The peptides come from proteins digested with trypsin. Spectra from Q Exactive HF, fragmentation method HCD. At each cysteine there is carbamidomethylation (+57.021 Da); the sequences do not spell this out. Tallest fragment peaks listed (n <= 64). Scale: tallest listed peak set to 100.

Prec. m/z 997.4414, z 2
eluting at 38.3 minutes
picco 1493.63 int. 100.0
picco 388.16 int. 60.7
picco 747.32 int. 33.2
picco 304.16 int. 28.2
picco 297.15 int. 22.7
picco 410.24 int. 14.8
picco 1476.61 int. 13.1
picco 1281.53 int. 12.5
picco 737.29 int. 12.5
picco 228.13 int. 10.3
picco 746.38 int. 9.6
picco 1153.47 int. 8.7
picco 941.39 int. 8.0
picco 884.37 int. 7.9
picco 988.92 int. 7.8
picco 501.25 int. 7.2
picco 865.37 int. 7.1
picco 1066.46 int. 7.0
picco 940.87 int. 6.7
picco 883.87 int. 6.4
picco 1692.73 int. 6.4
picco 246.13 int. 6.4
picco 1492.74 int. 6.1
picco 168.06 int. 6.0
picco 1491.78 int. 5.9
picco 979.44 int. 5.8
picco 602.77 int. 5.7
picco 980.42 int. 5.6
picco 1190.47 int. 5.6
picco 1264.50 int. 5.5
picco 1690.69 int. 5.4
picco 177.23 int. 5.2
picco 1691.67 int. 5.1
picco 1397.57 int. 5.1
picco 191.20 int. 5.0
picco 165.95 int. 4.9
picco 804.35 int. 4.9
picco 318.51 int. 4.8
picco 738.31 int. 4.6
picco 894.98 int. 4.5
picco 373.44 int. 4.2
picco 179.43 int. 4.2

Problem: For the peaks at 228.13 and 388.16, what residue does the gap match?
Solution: Gap 160.03: cysteine (C) with carbamidomethylation, residue mass 160.03.

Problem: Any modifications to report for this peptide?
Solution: The answer is no.

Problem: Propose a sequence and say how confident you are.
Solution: INCIPDQSSNKGTCDER - 0.99

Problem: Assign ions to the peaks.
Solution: 228.13 b2, 304.16 y2, 388.16 b3, 501.25 b4, 737.29 y6, 738.31 y13-H2O(2+), 747.32 y13(2+), 865.37 y7, 883.87 y15(2+), 884.37 y15(2+) 13C, 979.44 y8, 988.92 precursor-NH3(2+), 1066.46 y9, 1153.47 y10, 1281.53 y11, 1476.61 y13-NH3, 1493.63 y13, 1690.69 b15